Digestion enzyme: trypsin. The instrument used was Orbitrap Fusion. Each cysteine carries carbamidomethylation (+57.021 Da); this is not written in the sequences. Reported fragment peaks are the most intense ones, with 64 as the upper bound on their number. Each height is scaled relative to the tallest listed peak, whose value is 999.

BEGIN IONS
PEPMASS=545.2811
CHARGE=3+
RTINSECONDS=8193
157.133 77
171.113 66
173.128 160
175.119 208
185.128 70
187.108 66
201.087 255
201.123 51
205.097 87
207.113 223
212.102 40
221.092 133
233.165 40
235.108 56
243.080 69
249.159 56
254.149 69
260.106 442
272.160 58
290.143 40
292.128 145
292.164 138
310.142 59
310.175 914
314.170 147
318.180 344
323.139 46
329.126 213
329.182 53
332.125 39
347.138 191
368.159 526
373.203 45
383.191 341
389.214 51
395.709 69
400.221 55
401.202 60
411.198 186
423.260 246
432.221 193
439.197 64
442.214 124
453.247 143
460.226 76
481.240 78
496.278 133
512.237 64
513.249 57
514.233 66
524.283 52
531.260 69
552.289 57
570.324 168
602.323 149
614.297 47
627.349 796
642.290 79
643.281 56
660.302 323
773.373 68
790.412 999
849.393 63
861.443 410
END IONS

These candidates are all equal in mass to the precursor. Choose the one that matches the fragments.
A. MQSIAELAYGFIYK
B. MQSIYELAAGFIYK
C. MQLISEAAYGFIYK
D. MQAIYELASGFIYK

Which one? A, MQSIAELAYGFIYK.

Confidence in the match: secure, 99%
Explained peaks: 157.133 -> int IA-CO; 173.128 -> int SI-CO; 185.128 -> int IA; 201.087 -> int AE; 201.123 -> int SI; 205.097 -> int GF; 207.113 -> int AY-CO; 221.092 -> int YG; 235.108 -> int AY; 243.080 -> b2-NH3; 254.149 -> int SIA-H2O; 260.106 -> b2; 272.160 -> int SIA; 292.128 -> int AYG; 292.164 -> y2-H2O; 310.175 -> y2; 314.170 -> int IAE; 318.180 -> int GFI; 329.126 -> b3-H2O; 329.182 -> int QSI; 347.138 -> b3; 368.159 -> int YGF; 395.709 -> y6++; 400.221 -> int QSIA; 401.202 -> int SIAE; 423.260 -> y3; 439.197 -> int AYGF; 442.214 -> b4-H2O; 460.226 -> b4; 481.240 -> int YGFI; 513.249 -> b5-H2O; 514.233 -> b5-NH3; 531.260 -> b5; 552.289 -> y9++; 570.324 -> y4; 627.349 -> y5; 642.290 -> b6-H2O; 643.281 -> b6-NH3; 660.302 -> b6; 790.412 -> y6; 861.443 -> y7